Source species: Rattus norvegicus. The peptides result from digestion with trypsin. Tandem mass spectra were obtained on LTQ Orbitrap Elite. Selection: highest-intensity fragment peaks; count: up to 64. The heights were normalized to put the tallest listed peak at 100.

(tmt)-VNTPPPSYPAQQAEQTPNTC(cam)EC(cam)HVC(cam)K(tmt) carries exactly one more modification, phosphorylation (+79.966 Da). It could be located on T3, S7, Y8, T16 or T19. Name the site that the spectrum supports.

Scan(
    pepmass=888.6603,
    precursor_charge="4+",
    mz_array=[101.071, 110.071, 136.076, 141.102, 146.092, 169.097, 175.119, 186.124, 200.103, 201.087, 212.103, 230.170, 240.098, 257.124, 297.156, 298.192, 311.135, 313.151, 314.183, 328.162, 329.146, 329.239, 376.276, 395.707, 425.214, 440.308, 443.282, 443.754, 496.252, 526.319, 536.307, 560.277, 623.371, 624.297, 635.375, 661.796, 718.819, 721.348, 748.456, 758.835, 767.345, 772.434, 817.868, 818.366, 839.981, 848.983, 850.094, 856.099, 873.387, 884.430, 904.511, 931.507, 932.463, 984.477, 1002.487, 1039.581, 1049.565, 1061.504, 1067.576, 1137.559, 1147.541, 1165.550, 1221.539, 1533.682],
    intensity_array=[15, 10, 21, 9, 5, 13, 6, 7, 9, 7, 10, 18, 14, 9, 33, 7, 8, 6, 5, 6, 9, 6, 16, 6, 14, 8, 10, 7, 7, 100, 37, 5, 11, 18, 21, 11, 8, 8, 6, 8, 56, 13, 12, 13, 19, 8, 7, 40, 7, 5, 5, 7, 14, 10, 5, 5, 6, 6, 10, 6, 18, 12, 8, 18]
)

The ions b3+ at 624.297 and b4+ at 721.348 fit T3 and not S7. Fits T3, not Y8: b3+ at 624.297, b4+ at 721.348 and b7+ at 1002.487. Looking at b3+ at 624.297, y11++ at 817.868 and b8+ at 1165.550, the match is with T3, not with T16. The site is T3, that is, (tmt)-VNT(ph)PPPSYPAQQAEQTPNTC(cam)EC(cam)HVC(cam)K(tmt).

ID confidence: near certain, 99%
Assignments: y1+ +K(tmt) 376.276, y2+ +C(cam) 536.307, y3+ +V 635.375, y4+ +H 772.434, y5+ +C(cam) 932.463, y6+ +E 1061.504, y7+ +C(cam) 1221.539, y8++ +T 661.796, y9++ +N 718.819, y10+ +P 1533.682, y10++ 767.345, y11++ +T 817.868, b1+ +(tmt)-V 329.239, b2+ +N 443.282, b3+ +T(ph) 624.297, b4+ +P 721.348, b7+ +PPS 1002.487, b8+ +Y 1165.550, y10-NH3++ 758.835, y12-NH3++ 873.387, b3-H3PO4+ 526.319, b4-H3PO4+ 623.371, b7-H3PO4+ 904.511, b7-H2O+ 984.477, b8-H3PO4+ 1067.576, b8-H2O+ 1147.541, a8+ 1137.559, int(PA-CO) 141.102, int(PA) 169.097, int(AQ) 200.103, int(AE) 201.087, int(PN) 212.103, int(QQ) 257.124, int(PAQ) 297.156, int(QAE-H2O) 311.135, int(TPN) 313.151, int(AQQ) 328.162, int(QAE) 329.146, int(PAQQ) 425.214, int(PAQQA) 496.252, imm(Q) 101.071, imm(H) 110.071, imm(Y) 136.076, whole tag 230.170, y11++ isotope 818.366